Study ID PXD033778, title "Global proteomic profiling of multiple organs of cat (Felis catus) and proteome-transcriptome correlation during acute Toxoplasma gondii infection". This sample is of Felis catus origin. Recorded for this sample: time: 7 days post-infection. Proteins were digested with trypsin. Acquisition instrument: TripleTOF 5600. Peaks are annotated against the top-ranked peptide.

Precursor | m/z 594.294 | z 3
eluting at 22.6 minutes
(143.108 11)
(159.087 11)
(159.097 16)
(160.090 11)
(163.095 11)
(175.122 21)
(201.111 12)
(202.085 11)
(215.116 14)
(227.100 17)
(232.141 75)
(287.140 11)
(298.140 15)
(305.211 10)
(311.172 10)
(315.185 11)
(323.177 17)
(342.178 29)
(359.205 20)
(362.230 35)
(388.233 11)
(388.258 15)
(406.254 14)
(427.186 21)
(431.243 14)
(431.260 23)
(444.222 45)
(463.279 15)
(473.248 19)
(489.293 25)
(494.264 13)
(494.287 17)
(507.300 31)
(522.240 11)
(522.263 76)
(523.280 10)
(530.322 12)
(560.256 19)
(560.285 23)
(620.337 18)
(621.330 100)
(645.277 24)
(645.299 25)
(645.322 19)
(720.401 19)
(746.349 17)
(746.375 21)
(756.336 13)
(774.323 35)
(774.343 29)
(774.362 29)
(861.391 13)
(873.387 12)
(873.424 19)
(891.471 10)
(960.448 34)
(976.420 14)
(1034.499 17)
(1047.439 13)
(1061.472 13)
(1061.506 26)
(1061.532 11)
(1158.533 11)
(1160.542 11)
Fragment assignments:
621.33 b3
522.26 b2
232.14 y2
444.22 y4
362.23 b1
960.45 y9
774.34 y7
645.30 y6
175.12 y1
427.19 y4-NH3
720.40 b4
215.12 y2-NH3
494.26 a2
756.34 y7-H2O
1061.47 y10
522.24 y10-H2O²⁺
1160.54 y11
305.21 whole tag
Proposed sequence: [+304.2054]-GC[+57.0215]VVTSVESNPDGR (0.99)
PTMs: an iTRAQ 8-plex tag on the N-terminus and carbamidomethylation on C2; Molecular formula: C65[13C]7H121N22[15N]O27S; Calculated monoisotopic mass: 1779.8728 Da; Share of listed intensity explained: 42%; Bond coverage: 10 of 13; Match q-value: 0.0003; Species: Felis catus; Observed mass: 1779.860 Da